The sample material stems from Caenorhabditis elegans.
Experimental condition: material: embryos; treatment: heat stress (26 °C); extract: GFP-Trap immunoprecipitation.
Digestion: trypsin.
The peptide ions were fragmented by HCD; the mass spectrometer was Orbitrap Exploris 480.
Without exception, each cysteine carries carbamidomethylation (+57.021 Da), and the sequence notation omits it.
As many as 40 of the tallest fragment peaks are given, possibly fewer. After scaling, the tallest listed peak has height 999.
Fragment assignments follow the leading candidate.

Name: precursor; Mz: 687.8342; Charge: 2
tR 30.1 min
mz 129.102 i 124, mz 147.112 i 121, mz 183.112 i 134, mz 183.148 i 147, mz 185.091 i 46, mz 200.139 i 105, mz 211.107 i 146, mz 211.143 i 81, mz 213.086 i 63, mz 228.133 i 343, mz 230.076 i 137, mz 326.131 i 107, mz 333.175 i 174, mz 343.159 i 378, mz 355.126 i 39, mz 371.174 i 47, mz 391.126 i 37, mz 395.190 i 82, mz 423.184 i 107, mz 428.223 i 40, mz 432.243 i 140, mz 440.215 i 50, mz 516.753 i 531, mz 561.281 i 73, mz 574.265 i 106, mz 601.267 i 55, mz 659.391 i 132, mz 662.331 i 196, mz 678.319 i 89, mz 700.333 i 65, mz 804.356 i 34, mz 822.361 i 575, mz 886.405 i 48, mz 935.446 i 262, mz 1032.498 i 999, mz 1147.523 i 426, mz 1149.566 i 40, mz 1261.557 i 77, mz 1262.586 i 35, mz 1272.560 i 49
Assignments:
y1 +K 147.112
y3 +GE 333.175
y4 +V 432.243
y5 +E 561.281
y6 +T 662.331
y7 +C 822.361
y8 +I 935.446
y9 +P 1032.498
y9(2+) 516.753
y10 +D 1147.523
y10(2+) 574.265
y11 +N 1261.557
b2 +LN 228.133
b3 +D 343.159
b4 +P 440.215
y1-H2O 129.102
y7-H2O 804.356
b2-NH3 211.107
b3-NH3 326.131
b4-NH3 423.184
a2 200.139
internal-PI-CO 183.148
internal-DP-CO 185.091
internal-PI 211.143
internal-DP 213.086
internal-ND 230.076
internal-PIC 371.174
internal-CTE 391.126
internal-PICTEV 700.333
Match: LNDPICTEVGEK (0.99)
Bond coverage: 10 of 11 | Source protein: protein-synthesizing GTPase (eif-2gamma, Q95XR0) | Order taken from the database: G10-E11